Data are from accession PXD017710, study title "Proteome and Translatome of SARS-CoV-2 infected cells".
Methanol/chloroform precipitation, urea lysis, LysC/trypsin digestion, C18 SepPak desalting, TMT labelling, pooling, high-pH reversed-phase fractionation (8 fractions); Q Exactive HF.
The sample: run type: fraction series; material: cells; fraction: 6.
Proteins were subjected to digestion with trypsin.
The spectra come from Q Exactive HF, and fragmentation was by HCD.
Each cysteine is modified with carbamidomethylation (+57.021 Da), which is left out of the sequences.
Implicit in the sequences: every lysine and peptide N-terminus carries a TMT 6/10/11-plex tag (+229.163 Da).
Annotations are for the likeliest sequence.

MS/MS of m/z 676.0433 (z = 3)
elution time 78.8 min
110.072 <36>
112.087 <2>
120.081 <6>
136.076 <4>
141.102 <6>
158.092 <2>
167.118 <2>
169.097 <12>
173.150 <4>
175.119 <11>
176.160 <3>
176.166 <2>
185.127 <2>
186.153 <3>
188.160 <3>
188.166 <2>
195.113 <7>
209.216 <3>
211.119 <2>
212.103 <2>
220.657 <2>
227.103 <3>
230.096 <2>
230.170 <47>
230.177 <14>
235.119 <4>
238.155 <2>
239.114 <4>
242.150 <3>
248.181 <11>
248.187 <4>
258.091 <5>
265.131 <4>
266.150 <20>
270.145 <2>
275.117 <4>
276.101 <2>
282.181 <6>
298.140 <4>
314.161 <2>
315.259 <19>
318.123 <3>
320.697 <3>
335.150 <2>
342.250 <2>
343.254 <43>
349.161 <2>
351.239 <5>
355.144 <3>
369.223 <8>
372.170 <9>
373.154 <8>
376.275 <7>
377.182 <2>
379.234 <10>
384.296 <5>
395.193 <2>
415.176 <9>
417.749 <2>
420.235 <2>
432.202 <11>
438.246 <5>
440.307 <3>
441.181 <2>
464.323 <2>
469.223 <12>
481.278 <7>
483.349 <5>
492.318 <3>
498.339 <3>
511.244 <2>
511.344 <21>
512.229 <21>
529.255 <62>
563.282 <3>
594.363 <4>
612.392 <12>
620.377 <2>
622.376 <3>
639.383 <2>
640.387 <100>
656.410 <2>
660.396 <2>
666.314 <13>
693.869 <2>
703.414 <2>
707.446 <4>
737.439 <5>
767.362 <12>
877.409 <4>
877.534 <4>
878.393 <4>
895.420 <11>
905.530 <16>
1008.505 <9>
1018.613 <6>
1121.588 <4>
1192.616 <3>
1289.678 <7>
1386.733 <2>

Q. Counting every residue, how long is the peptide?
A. Its length is 16 residues.

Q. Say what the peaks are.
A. 175.12 y1; 335.15 y2; 432.20 y3; 529.26 y4; 265.13 y4²⁺; 666.31 y5; 767.36 y6; 895.42 y7; 1008.51 y8; 1121.59 y9; 1192.62 y10; 1289.68 y11; 1386.73 y12; 693.87 y12²⁺; 343.25 b1; 440.31 b2; 511.34 b3; 640.39 b4; 737.44 b5; 905.53 b7; 1018.61 b8; 158.09 y1-NH3; 318.12 y2-NH3; 415.18 y3-NH3; 511.24 y4-H2O; 512.23 y4-NH3; 877.41 y7-H2O; 878.39 y7-NH3; 622.38 b4-H2O; 315.26 a1; 483.35 a3; 612.39 a4; 877.53 a7; 141.10 int. PA-CO; 167.12 int. PP-CO; 169.10 int. PA; 185.13 int. AL; 195.11 int. PP; 211.12 int. TH-CO; 227.10 int. EP; 230.10 int. PC-CO; 235.12 int. HP; 239.11 int. TH; 242.15 int. LQ; 258.09 int. PC; 266.15 int. PPA; 282.18 int. PAL; 298.14 int. PAE; 355.14 int. PPC; 379.23 int. PPAL; 395.19 int. PAEP; 492.32 int. PPALL; 563.28 int. PAEPPA; 620.38 int. PPALLQ; 110.07 H immonium; 112.09 R-NH3 immonium; 230.17 whole tag

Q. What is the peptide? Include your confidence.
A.
* LPAEPPALLQTHPPCR (confidence 0.99)

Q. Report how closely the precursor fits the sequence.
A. Calc. m/z 676.0417, error +2.4 ppm.

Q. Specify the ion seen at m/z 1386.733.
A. m/z 1386.733 represents y12, namely the last 12 residues (PPALLQTHPPCR), charge 1+.